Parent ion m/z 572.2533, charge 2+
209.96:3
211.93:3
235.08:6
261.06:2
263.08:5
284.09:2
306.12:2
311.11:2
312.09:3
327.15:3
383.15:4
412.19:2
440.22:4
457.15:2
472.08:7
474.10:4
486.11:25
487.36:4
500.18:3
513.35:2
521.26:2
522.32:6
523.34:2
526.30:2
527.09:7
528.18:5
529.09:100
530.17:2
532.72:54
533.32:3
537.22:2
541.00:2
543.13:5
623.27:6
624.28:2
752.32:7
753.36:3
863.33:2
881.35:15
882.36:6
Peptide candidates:
- VYQ[+0.9840]ETSEMR	90%
Modifications: deamidation on Q3; Theoretical neutral mass: 1142.4914 Da; Precursor mass error: +0.6 ppm; Share of listed intensity explained: 21%; Neutral mass: 1142.492 Da
Fragment matches:
mz,ion
235.08,a2
263.08,b2
306.12,y2
312.09,y5++
521.26,b4
522.32,y4
523.34,y4 isotope
623.27,y5
624.28,y5 isotope
752.32,y6
753.36,y6 isotope
863.33,y7-H2O
881.35,y7
882.36,y7 isotope

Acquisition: Species listed for the study: Mus musculus and Rattus norvegicus. Recorded for this sample: material: brain membrane fraction; treatment: affinity purification with anti-NRX1A; method: Orbitrap Elite, CID top10. The digesting enzyme was trypsin. Expect fragment mass errors of up to 0.5 m/z.